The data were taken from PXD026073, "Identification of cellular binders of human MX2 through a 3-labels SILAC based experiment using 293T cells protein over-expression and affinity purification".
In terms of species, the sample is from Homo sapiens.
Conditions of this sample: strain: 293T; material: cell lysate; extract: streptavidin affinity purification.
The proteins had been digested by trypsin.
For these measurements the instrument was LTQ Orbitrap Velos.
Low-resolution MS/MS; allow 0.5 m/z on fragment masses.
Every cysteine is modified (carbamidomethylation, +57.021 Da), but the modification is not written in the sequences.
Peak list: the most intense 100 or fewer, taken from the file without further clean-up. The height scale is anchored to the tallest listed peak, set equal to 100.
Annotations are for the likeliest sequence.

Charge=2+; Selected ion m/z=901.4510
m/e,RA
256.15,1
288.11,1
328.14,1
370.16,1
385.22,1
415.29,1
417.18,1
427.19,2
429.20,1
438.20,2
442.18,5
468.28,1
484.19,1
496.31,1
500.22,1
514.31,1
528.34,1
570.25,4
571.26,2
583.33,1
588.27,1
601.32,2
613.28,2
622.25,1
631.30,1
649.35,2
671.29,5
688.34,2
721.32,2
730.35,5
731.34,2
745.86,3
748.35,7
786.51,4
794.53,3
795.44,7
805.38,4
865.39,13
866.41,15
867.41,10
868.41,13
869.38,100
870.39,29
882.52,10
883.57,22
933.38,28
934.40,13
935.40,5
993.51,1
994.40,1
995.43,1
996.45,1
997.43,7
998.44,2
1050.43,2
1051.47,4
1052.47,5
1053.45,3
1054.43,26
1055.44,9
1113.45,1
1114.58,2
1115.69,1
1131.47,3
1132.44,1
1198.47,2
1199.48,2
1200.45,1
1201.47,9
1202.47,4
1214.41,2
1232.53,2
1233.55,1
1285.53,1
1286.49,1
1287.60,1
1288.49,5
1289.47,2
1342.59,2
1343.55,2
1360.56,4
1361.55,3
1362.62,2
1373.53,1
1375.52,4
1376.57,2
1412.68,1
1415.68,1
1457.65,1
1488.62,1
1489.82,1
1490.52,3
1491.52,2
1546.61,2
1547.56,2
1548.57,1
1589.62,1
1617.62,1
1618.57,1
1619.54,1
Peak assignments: 869.38 -> y8, 870.39 -> y8 13C, 933.38 -> b9, 1054.43 -> y10, 934.40 -> b9 13C, 1201.47 -> y11, 1055.44 -> y10 13C, 795.44 -> y15 2+, 997.43 -> y9, 748.35 -> b7, 1288.49 -> y12, 730.35 -> b7-H2O, 671.29 -> y6, 442.18 -> y4, 1360.56 -> b13, 570.25 -> y5, 1202.47 -> y11 13C, 1375.52 -> y13, 786.51 -> y15-H2O 2+, 805.38 -> b8, 1361.55 -> b13 13C, 1131.47 -> b11, 745.86 -> y14 2+, 1490.52 -> y14, 1376.57 -> y13 13C, 998.44 -> y9 13C, 1546.61 -> b15, 1289.47 -> y12 13C, 571.26 -> y5 13C, 1547.56 -> b15 13C, 1491.52 -> y14 13C, 1132.44 -> b11 13C
Sequences that fit:
* VLVDSSFGQPTTQGEAR[+10.0083] (0.99)
Modifications: a heavy SILAC label on R17; Monoisotopic mass: 1800.8882 Da; Bond coverage: 12 of 16; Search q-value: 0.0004; Protein: Cleavage and polyadenylation specificity factor subunit 1 (CPSF1, Q10570); Position in protein: 817-833; Organism: Homo sapiens; Observed mass: 1800.887 Da